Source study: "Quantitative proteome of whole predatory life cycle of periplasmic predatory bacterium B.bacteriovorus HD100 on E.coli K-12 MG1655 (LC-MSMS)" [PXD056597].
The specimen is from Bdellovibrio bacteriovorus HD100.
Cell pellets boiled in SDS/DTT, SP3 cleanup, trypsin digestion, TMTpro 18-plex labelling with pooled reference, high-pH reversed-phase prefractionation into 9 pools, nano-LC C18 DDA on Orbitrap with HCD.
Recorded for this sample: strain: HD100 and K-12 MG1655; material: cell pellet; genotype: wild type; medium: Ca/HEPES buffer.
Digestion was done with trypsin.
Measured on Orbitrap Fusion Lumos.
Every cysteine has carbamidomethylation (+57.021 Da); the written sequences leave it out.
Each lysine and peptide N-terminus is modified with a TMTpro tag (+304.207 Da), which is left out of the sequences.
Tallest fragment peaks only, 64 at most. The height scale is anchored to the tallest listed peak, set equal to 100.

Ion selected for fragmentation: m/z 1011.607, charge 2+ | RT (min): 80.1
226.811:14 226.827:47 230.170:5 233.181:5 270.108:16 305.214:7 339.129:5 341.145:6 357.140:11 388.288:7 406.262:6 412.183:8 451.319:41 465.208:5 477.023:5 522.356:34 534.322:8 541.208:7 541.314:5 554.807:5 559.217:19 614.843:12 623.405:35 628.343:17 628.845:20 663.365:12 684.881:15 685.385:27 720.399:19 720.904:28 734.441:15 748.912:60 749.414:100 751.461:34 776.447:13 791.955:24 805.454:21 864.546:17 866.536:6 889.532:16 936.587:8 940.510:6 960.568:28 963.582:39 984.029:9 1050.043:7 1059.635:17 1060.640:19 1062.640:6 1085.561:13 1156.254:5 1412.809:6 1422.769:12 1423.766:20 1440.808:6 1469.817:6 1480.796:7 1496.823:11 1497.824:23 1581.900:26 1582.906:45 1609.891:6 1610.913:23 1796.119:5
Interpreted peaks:
451.319: y1
866.536: y6
963.582: y7
1062.640: y8
406.262: b1
534.322: b3
663.365: b4
776.447: b5
889.532: b6
960.568: b7
1059.635: b8
305.214: whole tag
1060.640: b8+i
Call: TGAELLAVPGIASSK, 0.99
Theoretical neutral mass: 2021.2018 Da
Bonds covered: 9 of 14
Taxon: Bdellovibrio bacteriovorus
Stretches of unproven order: G2-A3, G10-S14
Probably co-isolated: TGRPTYQFLAGIPGDSMAIQTAK, 3+, precursor 1011.22. Ions: y2 522.356, y3 623.405, y4 751.461, y5 864.546, b11 1496.823